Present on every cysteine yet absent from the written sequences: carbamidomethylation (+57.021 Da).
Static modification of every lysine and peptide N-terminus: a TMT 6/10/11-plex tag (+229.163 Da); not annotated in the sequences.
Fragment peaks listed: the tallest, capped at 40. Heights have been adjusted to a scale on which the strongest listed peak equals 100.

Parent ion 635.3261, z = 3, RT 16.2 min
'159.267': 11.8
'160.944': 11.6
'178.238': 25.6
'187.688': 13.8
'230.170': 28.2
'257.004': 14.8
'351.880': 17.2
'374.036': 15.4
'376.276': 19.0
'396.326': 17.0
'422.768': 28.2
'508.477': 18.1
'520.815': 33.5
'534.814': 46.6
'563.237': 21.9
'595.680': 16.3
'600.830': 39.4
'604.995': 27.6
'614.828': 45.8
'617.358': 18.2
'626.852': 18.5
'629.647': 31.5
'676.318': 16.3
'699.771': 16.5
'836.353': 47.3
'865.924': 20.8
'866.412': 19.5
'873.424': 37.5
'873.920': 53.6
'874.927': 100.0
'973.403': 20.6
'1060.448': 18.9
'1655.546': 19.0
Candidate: KQESHCICGNGR
Confidence: 0.90
Mods: only the fixed ones; Formula: C71[13C]8H132N24[15N]2O24S2; Theoretical neutral mass: 1902.9558 Da; Matched intensity: 34%; Protein's organism: Felis catus; Order taken from the database: K1-E3, C8-R12
Fragment matches:
836.353: y7
534.814: b5++
614.828: b6++
629.647: prec-NH3+++
230.170: tag ion
422.768: b3++
563.237: y5
973.403: y8
1060.448: y9
676.318: y6

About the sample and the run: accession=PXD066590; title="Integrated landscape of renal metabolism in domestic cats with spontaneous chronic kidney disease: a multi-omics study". Taxonomy: Felis catus. The peptides result from digestion with trypsin. Analysis was carried out on Orbitrap Fusion Lumos.